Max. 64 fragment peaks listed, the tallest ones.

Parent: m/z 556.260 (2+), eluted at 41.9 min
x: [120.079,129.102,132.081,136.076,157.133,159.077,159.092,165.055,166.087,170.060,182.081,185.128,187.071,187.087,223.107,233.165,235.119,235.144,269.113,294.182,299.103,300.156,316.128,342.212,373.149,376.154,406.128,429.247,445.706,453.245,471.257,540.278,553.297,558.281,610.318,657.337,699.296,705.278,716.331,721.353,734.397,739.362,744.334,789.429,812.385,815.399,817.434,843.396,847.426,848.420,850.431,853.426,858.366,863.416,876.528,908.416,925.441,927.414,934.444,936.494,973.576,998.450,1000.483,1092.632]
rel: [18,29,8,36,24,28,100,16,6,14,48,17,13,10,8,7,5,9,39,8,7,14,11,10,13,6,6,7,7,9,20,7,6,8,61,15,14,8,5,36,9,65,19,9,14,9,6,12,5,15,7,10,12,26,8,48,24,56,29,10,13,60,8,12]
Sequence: DAWEGKGVSY [99%]
Modified residues: none
Intensity explained: 49%
Bonds covered: 7 of 9
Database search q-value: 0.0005
From protein: BTB/POZ domain-containing protein KCTD18 (KCTD18, Q6PI47)
Residues: 215-224
Species: Homo sapiens
Precursor neutral mass: 1110.505 Da
Stretches of unproven order: D1-A2, K6-G7
Labelled peaks: 136.076 -> imm Y, 159.077 -> a2, 159.092 -> imm W, 182.081 -> y1, 187.071 -> b2, 269.113 -> y2, 316.128 -> internal WE, 342.212 -> internal GKGV, 373.149 -> b3, 553.297 -> y5, 610.318 -> y6, 716.331 -> a7, 721.353 -> y7-H2O, 739.362 -> y7, 744.334 -> b7, 815.399 -> a8, 843.396 -> b8, 908.416 -> y8-NH3, 925.441 -> y8
Another precursor seems to contribute: IADLM(+15.99)EEKF (2+, m/z 556.27): 166.087 -> y1, 185.128 -> b2, 294.182 -> y2, 300.156 -> b3, 812.385 -> y6, 927.414 -> y7, 998.450 -> y8

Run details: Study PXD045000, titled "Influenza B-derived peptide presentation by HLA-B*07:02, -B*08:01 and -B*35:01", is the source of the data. Source organism: Homo sapiens. Sample details: strain: C1R.B*35:01; material: B-lymphoblastoid cells; genotype: transfected with HLA-B*35:01; treatment: uninfected; extract: HLA class I peptides immunopurified with W6/32 antibody; fraction: pool 4. The analysis was done without digesting the sample with a protease. Spectra were acquired on Q Exactive.